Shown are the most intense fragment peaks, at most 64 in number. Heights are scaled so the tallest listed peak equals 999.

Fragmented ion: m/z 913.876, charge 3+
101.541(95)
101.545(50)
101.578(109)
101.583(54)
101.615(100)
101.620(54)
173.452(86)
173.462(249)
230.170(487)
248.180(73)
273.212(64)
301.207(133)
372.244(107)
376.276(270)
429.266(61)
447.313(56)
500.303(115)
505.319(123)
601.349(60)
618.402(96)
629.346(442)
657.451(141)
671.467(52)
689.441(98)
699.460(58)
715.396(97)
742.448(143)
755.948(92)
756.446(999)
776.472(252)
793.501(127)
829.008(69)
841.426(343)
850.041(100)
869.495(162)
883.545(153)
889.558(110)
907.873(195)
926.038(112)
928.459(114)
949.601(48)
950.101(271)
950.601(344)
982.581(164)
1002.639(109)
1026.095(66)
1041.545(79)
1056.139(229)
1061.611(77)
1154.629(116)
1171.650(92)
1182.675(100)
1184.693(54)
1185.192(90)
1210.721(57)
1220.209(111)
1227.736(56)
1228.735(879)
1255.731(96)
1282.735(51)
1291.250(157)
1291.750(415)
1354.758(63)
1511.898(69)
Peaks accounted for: 376.276 is y1, 505.319 is y2, 618.402 is y3, 689.441 is y4, 776.472 is y5, 889.558 is y6, 1002.639 is y7, 1228.735 is y9, 793.501 is y10^2, 850.041 is y11^2, 950.101 is y13^2, 1056.139 is y15^2, 1184.693 is y18^2, 1220.209 is y19^2, 301.207 is b1, 372.244 is b2, 429.266 is b3, 500.303 is b4, 629.346 is b5, 841.426 is b7, 928.459 is b8, 1041.545 is b9, 1154.629 is b10, 1511.898 is b11, 756.446 is b11^2, 869.495 is b13^2, 926.038 is b14^2, 982.581 is b15^2, 1026.095 is b16^2, 1061.611 is b17^2, 1182.675 is b19^2, 1210.721 is y9-18, 273.212 is a1, 601.349 is a5, 907.873 is precursor-18^3, 671.467 is int SILK(tmt), 883.545 is int PDSILK(tmt), 230.170 is tag ion, 950.601 is y13^2 iso1, 1185.192 is y18^2 iso1
Peptide call: (tmt)-AAGAEPDSILK(tmt)PELLSAIEK(tmt)
Estimated confidence: 0.99
Modifications: a TMT 6/10/11-plex tag on the N-terminus, a TMT 6/10/11-plex tag on K11 and a TMT 6/10/11-plex tag on K20 | Elemental formula: C115[13C]12H214N25[15N]3O37 | Calculated mass: 2738.6038 Da | Taxon: Homo sapiens

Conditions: organism=Homo sapiens. Sample details: material: sperm from semen; clinical group: normal. Proteins were proteolysed with trypsin. Spectra were recorded on Orbitrap Fusion using HCD fragmentation.